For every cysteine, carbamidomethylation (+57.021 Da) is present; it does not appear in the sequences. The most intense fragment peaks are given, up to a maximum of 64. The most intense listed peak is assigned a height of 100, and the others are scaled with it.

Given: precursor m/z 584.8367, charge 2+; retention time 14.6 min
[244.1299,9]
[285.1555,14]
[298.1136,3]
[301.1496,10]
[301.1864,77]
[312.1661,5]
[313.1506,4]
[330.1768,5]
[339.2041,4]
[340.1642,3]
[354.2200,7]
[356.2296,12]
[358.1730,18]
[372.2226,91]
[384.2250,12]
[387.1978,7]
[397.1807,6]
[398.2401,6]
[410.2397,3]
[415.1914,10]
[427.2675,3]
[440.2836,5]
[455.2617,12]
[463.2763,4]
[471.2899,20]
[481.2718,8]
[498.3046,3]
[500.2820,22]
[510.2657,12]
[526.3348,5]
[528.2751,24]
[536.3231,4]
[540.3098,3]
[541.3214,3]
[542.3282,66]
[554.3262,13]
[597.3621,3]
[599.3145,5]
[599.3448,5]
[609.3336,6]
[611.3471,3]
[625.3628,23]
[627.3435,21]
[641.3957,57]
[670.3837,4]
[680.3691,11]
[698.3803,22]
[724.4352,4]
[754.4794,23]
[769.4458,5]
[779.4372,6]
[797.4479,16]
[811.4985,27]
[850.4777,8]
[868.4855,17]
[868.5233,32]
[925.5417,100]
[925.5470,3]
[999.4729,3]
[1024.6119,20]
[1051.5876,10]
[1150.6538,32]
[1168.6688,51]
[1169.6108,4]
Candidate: SGVGGGLVAVAPGK
Reliability: 99%
PTMs: none
Monoisotopic mass: 1167.6612 Da
Precursor mass error: -2.0 ppm
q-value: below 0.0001
Protein match: Glutaminase (glsA, B2UL96)
Position in protein: 263-276
Protein's organism: Akkermansia muciniphila
Measured neutral mass: 1167.659 Da
Assignments: 244.1299 [b3] | 285.1555 [internal GGGL] | 301.1496 [b4] | 301.1864 [y3] | 330.1768 [a5] | 339.2041 [internal AVAP] | 340.1642 [b5-H2O] | 358.1730 [b5] | 372.2226 [y4] | 387.1978 [a6] | 397.1807 [b6-H2O] | 415.1914 [b6] | 463.2763 [y11++] | 471.2899 [y5] | 500.2820 [a7] | 510.2657 [b7-H2O] | 528.2751 [b7] | 541.3214 [y13++] | 542.3282 [y6] | 599.3448 [a8] | 609.3336 [b8-H2O] | 627.3435 [b8] | 641.3957 [y7] | 670.3837 [a9] | 680.3691 [b9-H2O] | 698.3803 [b9] | 754.4794 [y8] | 779.4372 [b10-H2O] | 797.4479 [b10] | 811.4985 [y9] | 850.4777 [b11-H2O] | 868.4855 [b11] | 868.5233 [y10] | 925.5470 [y11] | 1024.6119 [y12] | 1168.6688 [prec]

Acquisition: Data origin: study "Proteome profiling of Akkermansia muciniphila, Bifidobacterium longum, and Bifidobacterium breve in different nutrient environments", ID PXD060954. organism=Akkermansia muciniphila ATCC BAA-835. The sample: strain: ATCC BAA-835; treatment: monoculture; medium: BHI base medium; material: cell pellet; time: 24 h. For digestion, trypsin was used. Measured on timsTOF Pro.